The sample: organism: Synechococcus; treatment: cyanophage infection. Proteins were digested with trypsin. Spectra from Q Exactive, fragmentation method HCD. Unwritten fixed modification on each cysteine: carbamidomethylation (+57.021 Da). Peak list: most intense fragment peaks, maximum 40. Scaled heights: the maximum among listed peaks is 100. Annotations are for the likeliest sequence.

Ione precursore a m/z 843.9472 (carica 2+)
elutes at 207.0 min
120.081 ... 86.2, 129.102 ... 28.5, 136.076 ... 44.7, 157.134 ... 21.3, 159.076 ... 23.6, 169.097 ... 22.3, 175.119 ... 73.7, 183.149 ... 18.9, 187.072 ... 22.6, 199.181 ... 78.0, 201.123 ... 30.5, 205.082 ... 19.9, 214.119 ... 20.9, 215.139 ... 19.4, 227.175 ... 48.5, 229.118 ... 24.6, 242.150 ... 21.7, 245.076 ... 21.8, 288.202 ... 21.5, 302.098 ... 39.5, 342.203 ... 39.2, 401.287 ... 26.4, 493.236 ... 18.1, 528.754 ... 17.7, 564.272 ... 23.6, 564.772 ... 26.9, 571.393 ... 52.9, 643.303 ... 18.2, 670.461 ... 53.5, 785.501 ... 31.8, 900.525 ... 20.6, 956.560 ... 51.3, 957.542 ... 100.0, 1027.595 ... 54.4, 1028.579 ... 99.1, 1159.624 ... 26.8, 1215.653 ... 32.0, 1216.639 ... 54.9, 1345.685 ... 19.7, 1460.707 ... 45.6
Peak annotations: {"internal EG-CO": 159.076, "y1+": 175.119, "internal EG": 187.072, "a2+": 199.181, "internal LD-CO": 201.123, "b2+": 227.175, "internal LD": 229.118, "internal DE": 245.076, "y2+": 288.202, "internal DEG": 302.098, "b3+": 342.203, "y3+": 401.287, "y5+": 571.393, "y6+": 670.461, "y7+": 785.501, "y8+": 900.525, "y9+": 957.542, "y10+": 1028.579, "y11+": 1159.624, "y12+": 1216.639, "y13+": 1345.685, "y14+": 1460.707}
What it could be:
- LLDEGMAGDN(deam)VGLLLR (0.99)
Calculated mass: 1685.8658 Da | Matched intensity: 64% | Backbone bonds with an ion: 13 of 15 | Order taken from the database: G12-L13